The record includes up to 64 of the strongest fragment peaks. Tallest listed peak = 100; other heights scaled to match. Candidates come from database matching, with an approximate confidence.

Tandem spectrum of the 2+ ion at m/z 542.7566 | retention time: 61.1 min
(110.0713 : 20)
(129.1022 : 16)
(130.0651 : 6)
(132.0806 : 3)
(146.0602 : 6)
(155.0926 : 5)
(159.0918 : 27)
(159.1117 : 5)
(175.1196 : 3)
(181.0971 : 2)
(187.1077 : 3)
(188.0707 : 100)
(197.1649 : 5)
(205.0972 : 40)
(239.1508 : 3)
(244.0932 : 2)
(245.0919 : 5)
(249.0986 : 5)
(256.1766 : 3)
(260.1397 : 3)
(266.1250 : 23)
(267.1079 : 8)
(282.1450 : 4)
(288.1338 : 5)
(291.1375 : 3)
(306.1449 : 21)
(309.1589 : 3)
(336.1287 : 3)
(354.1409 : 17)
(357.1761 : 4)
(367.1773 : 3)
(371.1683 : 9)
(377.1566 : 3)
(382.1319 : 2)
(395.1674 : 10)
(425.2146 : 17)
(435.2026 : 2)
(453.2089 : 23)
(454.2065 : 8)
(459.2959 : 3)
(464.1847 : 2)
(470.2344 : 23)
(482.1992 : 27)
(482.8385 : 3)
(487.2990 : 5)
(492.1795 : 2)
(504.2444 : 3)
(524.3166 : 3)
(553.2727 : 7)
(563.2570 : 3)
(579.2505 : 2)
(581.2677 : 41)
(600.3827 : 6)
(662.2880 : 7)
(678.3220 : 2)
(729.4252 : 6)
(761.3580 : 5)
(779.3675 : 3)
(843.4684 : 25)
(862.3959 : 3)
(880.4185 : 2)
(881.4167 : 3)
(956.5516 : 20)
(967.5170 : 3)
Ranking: {"VSEHQPTTW": "near certain, 99%"}
Bond coverage: 6 of 8 | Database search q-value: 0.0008
Interpreted peaks: 205.0972 = y1, 306.1449 = y2, 504.2444 = y4, 187.1077 = b2, 453.2089 = b4, 581.2677 = b5, 291.1375 = b5(2+), 678.3220 = b6, 779.3675 = b7, 880.4185 = b8, 288.1338 = y2-H2O, 435.2026 = b4-H2O, 563.2570 = b5-H2O, 761.3580 = b7-H2O, 159.1117 = a2, 425.2146 = a4, 553.2727 = a5, 336.1287 = internal-SEH-H2O, 354.1409 = internal-SEH, 377.1566 = internal-EHQ-H2O, 395.1674 = internal-EHQ, 482.1992 = internal-SEHQ, 110.0713 = H immonium, 159.0918 = W immonium
Further peaks fit a co-eluting peptide: KLNEILQAR/2 at m/z 542.83, with 175.1196 = y1, 487.2990 = y4, 600.3827 = y5, 729.4252 = y6, 843.4684 = y7, 956.5516 = y8

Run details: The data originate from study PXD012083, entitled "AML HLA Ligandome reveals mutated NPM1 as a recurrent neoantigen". Taxonomy: Homo sapiens. Conditions of this sample: material: peripheral blood mononuclear cells; clinical group: acute myeloid leukemia; extract: HLA-bound peptides (immunoprecipitation). No protease was added before measurement. Acquired with HCD fragmentation.